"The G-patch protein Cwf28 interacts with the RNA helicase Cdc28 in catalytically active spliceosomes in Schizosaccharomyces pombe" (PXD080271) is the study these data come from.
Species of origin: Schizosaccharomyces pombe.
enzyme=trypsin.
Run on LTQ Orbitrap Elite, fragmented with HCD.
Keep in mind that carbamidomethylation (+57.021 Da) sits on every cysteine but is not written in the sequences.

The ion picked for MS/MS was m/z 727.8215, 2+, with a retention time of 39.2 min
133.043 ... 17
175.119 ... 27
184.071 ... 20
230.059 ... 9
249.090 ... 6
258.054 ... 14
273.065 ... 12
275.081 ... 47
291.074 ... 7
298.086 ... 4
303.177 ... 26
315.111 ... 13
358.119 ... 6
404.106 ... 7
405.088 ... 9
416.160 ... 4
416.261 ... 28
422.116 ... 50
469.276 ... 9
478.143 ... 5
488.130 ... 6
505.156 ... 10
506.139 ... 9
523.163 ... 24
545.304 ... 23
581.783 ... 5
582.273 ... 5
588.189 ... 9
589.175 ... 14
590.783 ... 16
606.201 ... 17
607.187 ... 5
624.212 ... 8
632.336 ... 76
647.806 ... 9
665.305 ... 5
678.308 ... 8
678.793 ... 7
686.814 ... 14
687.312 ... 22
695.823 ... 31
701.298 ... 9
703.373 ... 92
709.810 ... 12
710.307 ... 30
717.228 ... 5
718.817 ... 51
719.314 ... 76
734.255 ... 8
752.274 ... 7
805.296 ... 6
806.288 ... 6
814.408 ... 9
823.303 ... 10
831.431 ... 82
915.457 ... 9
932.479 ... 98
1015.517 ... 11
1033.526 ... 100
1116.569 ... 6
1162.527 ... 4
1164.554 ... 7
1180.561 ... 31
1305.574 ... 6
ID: CNM[Oxidation]TTQASELQR
Probability: 0.99
Modifications: oxidation on M3 | Elemental formula: C55H95N19O23S2 | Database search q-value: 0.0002 | Protein: Elongator complex protein 1 (elp1, O59704) | Position in protein: 1192-1203 | Species: Schizosaccharomyces pombe | Order taken from the database: none
Explained peaks:
mz,ion
133.043,a1
175.119,y1
249.090,internal M[Oxidation]T
258.054,b2-NH3
275.081,b2
303.177,y2
358.119,b3-CH4SO
404.106,b3-H2O
405.088,b3-NH3
416.261,y3
422.116,b3
505.156,b4-H2O
506.139,b4-NH3
523.163,b4
545.304,y4
581.783,y10-H2O^2
582.273,y10-NH3^2
590.783,y10^2
606.201,b5-H2O
607.187,b5-NH3
624.212,b5
632.336,y5
647.806,y11^2
695.823,p-CH4SO^2
703.373,y6
718.817,p-H2O^2
719.314,p-NH3^2
734.255,b6-H2O
752.274,b6
805.296,b7-H2O
806.288,b7-NH3
814.408,y7-NH3
823.303,b7
831.431,y7
915.457,y8-NH3
932.479,y8
1015.517,y9-H2O
1033.526,y9
1116.569,y10-CH4SO
1180.561,y10